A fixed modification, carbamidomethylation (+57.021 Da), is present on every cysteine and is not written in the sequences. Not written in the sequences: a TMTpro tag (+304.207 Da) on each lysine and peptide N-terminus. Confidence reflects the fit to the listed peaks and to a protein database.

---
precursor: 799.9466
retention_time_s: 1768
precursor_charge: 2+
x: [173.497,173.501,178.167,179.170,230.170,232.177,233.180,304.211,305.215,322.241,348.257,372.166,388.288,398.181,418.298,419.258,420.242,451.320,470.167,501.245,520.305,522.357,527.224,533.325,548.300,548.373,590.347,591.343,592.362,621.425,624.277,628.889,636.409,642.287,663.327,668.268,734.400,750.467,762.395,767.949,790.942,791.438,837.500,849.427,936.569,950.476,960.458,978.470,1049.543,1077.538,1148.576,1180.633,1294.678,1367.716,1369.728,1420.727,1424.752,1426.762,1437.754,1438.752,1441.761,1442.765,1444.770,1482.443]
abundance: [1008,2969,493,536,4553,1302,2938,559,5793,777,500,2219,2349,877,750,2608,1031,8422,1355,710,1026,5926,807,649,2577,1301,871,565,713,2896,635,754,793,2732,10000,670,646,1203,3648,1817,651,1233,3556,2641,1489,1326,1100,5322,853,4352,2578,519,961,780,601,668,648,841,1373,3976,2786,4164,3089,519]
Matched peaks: y1 = 451.320, y2 = 522.357, y3 = 621.425, y4 = 750.467, y5 = 837.500, y6 = 936.569, y8 = 1180.633, b1 = 419.258, b2 = 548.300, b3 = 663.327, b4 = 762.395, b5 = 849.427, b6 = 978.470, b7 = 1077.538, b8 = 1148.576, b6-H2O = 960.458, a2 = 520.305, a4 = 734.400, a6 = 950.476, a7 = 1049.543, prec-H2O^2 = 790.942, prec-NH3^2 = 791.438, whole tag = 305.215
Match: NEDVSEVAK - very strong
Modifications: only the fixed ones
Precursor mass error: -1.4 ppm
From protein: Sodium-dependent serotonin transporter (Slc6a4, P31652)
Protein's organism: Rattus norvegicus
Observed mass: 1597.879 Da

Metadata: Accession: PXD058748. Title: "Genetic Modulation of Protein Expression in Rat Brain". The sample was taken from Rattus norvegicus. Recorded for this sample: material: whole brain. The proteins were cleaved with trypsin. MS instrument: Orbitrap Fusion | fragmentation: HCD.